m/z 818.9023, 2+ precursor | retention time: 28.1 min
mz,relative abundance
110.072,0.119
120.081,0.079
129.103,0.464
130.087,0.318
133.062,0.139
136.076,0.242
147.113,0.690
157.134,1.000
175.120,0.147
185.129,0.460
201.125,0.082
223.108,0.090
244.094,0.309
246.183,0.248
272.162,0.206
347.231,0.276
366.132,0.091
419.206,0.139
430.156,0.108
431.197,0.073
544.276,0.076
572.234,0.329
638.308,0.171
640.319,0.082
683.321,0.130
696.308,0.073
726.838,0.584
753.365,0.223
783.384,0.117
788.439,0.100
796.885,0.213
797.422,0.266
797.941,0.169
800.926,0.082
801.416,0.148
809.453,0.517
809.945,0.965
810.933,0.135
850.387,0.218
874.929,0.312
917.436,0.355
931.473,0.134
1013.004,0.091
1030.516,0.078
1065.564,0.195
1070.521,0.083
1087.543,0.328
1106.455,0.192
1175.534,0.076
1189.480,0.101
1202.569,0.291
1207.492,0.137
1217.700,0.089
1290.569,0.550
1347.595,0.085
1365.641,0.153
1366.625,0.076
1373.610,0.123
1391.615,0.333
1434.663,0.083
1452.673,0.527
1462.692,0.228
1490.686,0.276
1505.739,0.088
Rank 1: unassigned

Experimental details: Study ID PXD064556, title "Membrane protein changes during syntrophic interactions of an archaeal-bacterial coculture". Organisms in this study: Nitratidesulfovibrio vulgaris str. Hildenborough and Methanococcus maripaludis S2. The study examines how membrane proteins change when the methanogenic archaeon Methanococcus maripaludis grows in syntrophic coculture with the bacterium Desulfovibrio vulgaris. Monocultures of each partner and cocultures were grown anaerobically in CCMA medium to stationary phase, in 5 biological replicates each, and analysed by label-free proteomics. Peptides were generated by digestion with trypsin. Note that the data were acquired on Orbitrap Exploris 480 with HCD fragmentation.